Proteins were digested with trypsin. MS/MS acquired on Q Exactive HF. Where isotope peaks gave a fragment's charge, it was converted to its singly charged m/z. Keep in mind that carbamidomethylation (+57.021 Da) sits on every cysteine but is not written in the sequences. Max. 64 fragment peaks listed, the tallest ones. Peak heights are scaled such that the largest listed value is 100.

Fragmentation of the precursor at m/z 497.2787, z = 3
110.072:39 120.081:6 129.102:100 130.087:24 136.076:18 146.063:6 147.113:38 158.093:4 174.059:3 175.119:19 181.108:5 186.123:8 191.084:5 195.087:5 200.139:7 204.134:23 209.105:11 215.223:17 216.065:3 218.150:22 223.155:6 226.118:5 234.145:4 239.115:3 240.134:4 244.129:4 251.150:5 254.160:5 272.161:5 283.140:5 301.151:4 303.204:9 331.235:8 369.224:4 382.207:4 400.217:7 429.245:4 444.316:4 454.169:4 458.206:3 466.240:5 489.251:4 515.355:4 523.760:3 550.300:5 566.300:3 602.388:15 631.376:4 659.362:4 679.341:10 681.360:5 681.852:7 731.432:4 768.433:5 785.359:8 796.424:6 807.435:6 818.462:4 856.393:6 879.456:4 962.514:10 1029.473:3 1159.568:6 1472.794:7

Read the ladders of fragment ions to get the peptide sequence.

Precursor neutral mass is 1488.814 Da (m/z 497.2787, charge state 3+).

y ladder (C-terminus first), start = water + proton (19.018):
y1 147.113: +128.095 = K
y2 218.150: +71.037 = A
y3 331.235: +113.085 = L/I
y4 444.316: +113.081 = L/I
y5 515.355: +71.039 = A
y6 602.388: +87.033 = S
y7 731.432: +129.044 = E
y8 818.462: +87.030 = S
y10 962.514: +144.052 = perhaps G + S (order unknown)
From the final y ion to the full peptide (MH+): 527.31 = a gap (residues unknown)

b ladder (N-terminus first), start = proton (1.007):
b2 186.123: +185.116 = perhaps G + K (order unknown)
b3 301.151: +115.028 = D
b4 429.245: +128.094 = K

Given the precursor mass, the b ion at 429.245 and the y ion at 962.514 break bonds that are 99.07 apart: V

From these steps alone: {185.116}DKV{144.052}SESALLAK. L is written for L/I.

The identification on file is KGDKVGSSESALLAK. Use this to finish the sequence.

Gap 185.116 -> KG (185.116)
Gap 144.052 -> GS (144.053)
Calculated mass 1488.815 Da; observed 1488.814 Da.

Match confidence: 99%
Interpreted peaks: 129.102 = y1-H2O, 130.087 = y1-NH3, 147.113 = y1, 186.123 = b2, 200.139 = y2-H2O, 218.150 = y2, 226.118 = internal VGS-H2O, 244.129 = internal VGS, 272.161 = internal SAL, 283.140 = b3-H2O, 301.151 = b3, 331.235 = y3, 400.217 = internal GDKV, 429.245 = b4, 444.316 = y4, 515.355 = y5, 523.760 = b11++, 602.388 = y6, 731.432 = y7, 818.462 = y8, 962.514 = y10